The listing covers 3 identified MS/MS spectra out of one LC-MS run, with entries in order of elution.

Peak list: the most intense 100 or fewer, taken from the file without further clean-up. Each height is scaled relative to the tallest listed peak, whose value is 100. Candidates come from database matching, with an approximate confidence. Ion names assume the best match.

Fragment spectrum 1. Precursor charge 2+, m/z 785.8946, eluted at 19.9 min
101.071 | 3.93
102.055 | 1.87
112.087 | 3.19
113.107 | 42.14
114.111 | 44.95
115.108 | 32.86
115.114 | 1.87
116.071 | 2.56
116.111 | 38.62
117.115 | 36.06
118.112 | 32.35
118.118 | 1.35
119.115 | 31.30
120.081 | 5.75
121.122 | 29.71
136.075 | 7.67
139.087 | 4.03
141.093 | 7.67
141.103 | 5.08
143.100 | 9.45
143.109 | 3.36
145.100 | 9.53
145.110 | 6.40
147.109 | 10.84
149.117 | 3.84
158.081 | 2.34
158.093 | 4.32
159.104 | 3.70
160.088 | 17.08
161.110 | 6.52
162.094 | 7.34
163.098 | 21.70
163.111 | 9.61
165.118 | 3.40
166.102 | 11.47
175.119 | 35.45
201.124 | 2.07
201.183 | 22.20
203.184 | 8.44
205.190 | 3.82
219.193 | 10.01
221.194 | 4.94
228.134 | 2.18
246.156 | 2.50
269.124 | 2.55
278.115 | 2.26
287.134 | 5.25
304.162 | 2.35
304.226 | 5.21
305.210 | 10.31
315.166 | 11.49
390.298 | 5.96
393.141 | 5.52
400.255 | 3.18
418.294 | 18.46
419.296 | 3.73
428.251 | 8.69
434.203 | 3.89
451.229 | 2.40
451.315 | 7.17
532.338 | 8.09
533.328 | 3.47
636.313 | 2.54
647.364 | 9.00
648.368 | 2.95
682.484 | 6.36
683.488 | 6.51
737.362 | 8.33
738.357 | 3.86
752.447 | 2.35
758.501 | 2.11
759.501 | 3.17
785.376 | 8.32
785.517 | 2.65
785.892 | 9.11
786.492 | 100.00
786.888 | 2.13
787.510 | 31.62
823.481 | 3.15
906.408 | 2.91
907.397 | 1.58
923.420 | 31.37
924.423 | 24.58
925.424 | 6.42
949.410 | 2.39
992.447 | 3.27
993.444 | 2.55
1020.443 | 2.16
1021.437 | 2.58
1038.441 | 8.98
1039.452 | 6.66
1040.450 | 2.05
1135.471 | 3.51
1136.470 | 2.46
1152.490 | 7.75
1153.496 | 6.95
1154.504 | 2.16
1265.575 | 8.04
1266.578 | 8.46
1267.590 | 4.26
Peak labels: 175.119 y1+ +R, 304.162 y2+ +E, 451.229 y3+ +F, 636.313 y5+ +GQ, 737.362 y6+ +T, 923.420 y8+ +GE, 1038.441 y9+ +N[Deamidated], 1152.490 y10+ +N, 418.294 b1+ +[iTRAQ8plex]-I, 532.338 b2+ +N, 647.364 b3+ +N[Deamidated], 158.093 y1-NH3+, 287.134 y2-NH3+, 434.203 y3-NH3+, 906.408 y8-NH3+, 1020.443 y9-H2O+, 1021.437 y9-NH3+, 1135.471 y10-NH3+, 390.298 a1+, 101.071 imm(Q), 102.055 imm(E), 112.087 imm(R-NH3), 305.210 cleaved tag, 113.107 reporter ion, 114.111 reporter ion, 115.108 reporter ion, 115.114 reporter ion, 116.111 reporter ion, 117.115 reporter ion, 118.112 reporter ion, 118.118 reporter ion, 119.115 reporter ion, 121.122 reporter ion, 419.296 b1+ isotope, 648.368 b3+ isotope, 924.423 y8+ isotope, 925.424 y8+ 2nd isotope, 1039.452 y9+ isotope, 1040.450 y9+ 2nd isotope, 1136.470 y10-NH3+ isotope, 1153.496 y10+ isotope, 1154.504 y10+ 2nd isotope
Suggested sequence: [iTRAQ8plex]-INN[Deamidated]GETGQFER with an M+1 precursor
ID confidence: highly likely
Other candidates: n/a
Monoisotopic mass: 1568.7738 Da
Source protein: Fe-S cluster assembly protein (sufB, B0JGC6)
Residues: 211-221
Protein's organism: Microcystis aeruginosa
Precursor neutral mass: 1569.775 Da (M+1 peak)
Order not shown by the fragments: G4-E5, G7-Q8

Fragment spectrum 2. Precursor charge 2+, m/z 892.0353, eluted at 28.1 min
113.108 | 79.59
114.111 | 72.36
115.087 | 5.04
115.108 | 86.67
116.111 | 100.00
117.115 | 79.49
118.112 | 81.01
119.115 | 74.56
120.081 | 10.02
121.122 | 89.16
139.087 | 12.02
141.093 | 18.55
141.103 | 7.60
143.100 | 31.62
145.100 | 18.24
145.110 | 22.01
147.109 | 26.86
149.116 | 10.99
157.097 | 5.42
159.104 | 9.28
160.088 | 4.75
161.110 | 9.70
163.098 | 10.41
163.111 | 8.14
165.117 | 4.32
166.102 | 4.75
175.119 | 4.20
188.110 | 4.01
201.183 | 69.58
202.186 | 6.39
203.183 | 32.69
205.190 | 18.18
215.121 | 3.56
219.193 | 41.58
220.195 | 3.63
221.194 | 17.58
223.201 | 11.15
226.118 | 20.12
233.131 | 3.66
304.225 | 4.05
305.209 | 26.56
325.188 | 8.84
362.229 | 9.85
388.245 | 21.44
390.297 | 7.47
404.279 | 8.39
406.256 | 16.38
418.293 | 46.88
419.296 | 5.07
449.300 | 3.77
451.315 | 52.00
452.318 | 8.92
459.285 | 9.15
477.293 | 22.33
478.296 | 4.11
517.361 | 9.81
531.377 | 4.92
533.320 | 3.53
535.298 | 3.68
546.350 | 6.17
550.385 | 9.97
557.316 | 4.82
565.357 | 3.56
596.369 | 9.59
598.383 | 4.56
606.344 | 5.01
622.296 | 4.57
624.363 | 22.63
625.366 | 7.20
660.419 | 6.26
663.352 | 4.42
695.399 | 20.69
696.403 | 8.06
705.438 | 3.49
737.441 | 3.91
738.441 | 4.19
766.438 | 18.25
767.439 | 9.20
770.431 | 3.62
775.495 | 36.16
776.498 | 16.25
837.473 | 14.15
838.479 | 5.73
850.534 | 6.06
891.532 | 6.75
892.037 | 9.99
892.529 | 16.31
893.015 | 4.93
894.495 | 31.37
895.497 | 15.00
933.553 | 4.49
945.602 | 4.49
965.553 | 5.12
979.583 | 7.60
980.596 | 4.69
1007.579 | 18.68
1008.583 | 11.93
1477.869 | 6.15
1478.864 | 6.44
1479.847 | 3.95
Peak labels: 451.315 y1+ +K[iTRAQ8plex], 550.385 y2+ +V, 775.495 y4+ +PQ, 945.602 y6+ +GL, 406.256 b1+ +[iTRAQ8plex]-T, 477.293 b2+ +A, 624.363 b3+ +F, 695.399 b4+ +A, 766.438 b5+ +A, 837.473 b6+ +A, 894.495 b7+ +G, 1007.579 b8+ +L, 459.285 b2-H2O+, 449.300 a2+, 596.369 a3+, 738.441 a5+, 979.583 a8+, 891.532 p++, 325.188 internal-PQV, 305.209 cleaved tag, 113.108 reporter ion, 114.111 reporter ion, 115.108 reporter ion, 116.111 reporter ion, 117.115 reporter ion, 118.112 reporter ion, 119.115 reporter ion, 121.122 reporter ion, 452.318 y1+ isotope, 478.296 b2+ isotope, 625.366 b3+ isotope, 696.403 b4+ isotope, 767.439 b5+ isotope, 776.498 y4+ isotope, 838.479 b6+ isotope, 892.037 p++ isotope, 895.497 b7+ isotope, 1008.583 b8+ isotope
Suggested sequence: [iTRAQ8plex]-TAFAAAGLPQVK[iTRAQ8plex] with an M+1 precursor
ID confidence: almost certain
Other candidates: n/a
Monoisotopic mass: 1781.0661 Da
Source protein: D-alanine--D-alanine ligase (ddl, B0JHC1)
Residues: 136-147
Protein's organism: Microcystis aeruginosa
Precursor neutral mass: 1782.056 Da (M+1 peak)
Order not shown by the fragments: P9-Q10

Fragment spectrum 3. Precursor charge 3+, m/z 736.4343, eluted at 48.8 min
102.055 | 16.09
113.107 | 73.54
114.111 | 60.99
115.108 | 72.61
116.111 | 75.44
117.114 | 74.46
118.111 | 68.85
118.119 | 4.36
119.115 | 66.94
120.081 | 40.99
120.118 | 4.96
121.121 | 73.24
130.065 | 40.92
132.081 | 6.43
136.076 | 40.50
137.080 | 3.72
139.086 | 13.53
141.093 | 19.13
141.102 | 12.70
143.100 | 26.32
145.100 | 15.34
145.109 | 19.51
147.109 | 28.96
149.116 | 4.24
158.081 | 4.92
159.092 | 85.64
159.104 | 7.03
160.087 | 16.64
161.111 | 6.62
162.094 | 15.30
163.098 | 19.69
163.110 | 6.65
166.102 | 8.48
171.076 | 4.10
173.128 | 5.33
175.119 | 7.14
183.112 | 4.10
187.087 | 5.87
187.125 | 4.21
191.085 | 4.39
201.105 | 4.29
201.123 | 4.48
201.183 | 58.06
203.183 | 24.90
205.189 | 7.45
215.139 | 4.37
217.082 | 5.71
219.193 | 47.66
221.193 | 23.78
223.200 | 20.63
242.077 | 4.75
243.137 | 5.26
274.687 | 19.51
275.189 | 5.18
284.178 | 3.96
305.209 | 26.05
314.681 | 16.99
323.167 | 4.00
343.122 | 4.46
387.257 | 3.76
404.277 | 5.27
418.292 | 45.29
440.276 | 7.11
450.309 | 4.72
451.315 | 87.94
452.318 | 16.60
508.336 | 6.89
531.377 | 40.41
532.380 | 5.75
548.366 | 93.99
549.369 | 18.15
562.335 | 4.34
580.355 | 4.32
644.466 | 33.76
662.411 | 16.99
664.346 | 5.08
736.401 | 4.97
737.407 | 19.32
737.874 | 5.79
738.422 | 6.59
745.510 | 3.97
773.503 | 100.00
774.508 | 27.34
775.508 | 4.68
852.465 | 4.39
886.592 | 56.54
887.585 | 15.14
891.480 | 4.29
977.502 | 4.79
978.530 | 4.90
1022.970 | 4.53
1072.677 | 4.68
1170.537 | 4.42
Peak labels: 451.315 y1+ +K[iTRAQ8plex], 548.366 y2+ +P, 274.687 y2++, 662.411 y3+ +N, 418.292 b1+ +[iTRAQ8plex]-L, 531.377 b2+ +L, 644.466 b3+ +L, 773.503 b4+ +E, 886.592 b5+ +I, 1072.677 b6+ +W, 745.510 a4+, 173.128 internal-SI-CO, 183.112 internal-SI-H2O, 201.123 internal-SI, 217.082 internal-TN[Deamidated], 102.055 imm(E), 159.092 imm(W), 305.209 cleaved tag, 113.107 reporter ion, 114.111 reporter ion, 115.108 reporter ion, 116.111 reporter ion, 117.114 reporter ion, 118.111 reporter ion, 118.119 reporter ion, 119.115 reporter ion, 120.118 reporter ion, 121.121 reporter ion, 275.189 y2++ isotope, 452.318 y1+ isotope, 532.380 b2+ isotope, 549.369 y2+ isotope, 774.508 b4+ isotope, 775.508 b4+ 2nd isotope
Suggested sequence: [iTRAQ8plex]-LLLEIWTN[Deamidated]GSINPK[iTRAQ8plex]
ID confidence: highly likely
Other candidates: [iTRAQ8plex]-LLLEIWTNGSINPK[iTRAQ8plex] with an M+1 precursor (less likely)
Either deamidation, or the instrument picked a heavier isotope.
Monoisotopic mass: 2206.2823 Da
Source protein: DNA-directed RNA polymerase subunit alpha (rpoA, B0JY38)
Residues: 194-207
Protein's organism: Microcystis aeruginosa
Precursor neutral mass: 2206.281 Da
Order not shown by the fragments: T7-I11

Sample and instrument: Organism of origin: Microcystis aeruginosa. The study asks how phosphorus limitation changes the proteome of the bloom-forming cyanobacterium Microcystis aeruginosa FACHB-905 and its microcystin production. Cultures were grown for 7 days at 5.4, 0.054 or 0 mg/L phosphorus, and biological replicates were combined in one 8-plex iTRAQ experiment. The runs are the 15 SCX fractions of that single labelled mixture. The enzyme used for digestion was trypsin. Which instrument and fragmentation? Q Exactive HF and HCD.